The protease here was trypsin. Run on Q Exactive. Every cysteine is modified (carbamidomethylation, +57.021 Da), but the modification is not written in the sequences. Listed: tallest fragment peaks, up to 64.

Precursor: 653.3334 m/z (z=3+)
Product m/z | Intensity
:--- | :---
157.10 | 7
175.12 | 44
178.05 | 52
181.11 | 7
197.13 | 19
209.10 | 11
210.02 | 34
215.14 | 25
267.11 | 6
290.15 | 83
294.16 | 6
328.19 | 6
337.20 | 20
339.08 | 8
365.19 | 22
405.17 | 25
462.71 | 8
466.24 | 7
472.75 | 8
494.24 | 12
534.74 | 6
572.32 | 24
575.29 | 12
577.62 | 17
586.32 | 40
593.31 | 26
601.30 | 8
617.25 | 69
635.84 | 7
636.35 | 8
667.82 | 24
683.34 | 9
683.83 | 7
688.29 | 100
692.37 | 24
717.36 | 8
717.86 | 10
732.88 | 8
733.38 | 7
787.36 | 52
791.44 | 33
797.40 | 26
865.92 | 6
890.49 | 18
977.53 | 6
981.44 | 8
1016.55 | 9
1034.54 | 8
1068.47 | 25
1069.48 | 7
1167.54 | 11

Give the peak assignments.
b2 157.10
y1 175.12
internal AH-28 181.11
internal AH 209.10
internal HE 267.11
y2 290.15
internal GHV 294.16
internal EVV 328.19
a4 337.20
b4 365.19
y3 405.17
y8(2+) 462.71
a5 466.24
b5 494.24
y10(2+) 534.74
b6-18 575.29
y16(3+) 577.62
b12(2+) 586.32
b6 593.31
y17(3+) 601.30
y5 617.25
b13(2+) 635.84
y13(2+) 683.34
y6 688.29
b7 692.37
y14(2+) 732.88
y7 787.36
b8 791.44
y15(2+) 797.40
y16(2+) 865.92
b10 977.53
y9 981.44
b11-18 1016.55
y10 1068.47
y11 1167.54

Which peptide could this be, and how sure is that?
GVAHEVVVVSGHVAPDDDR [0.90]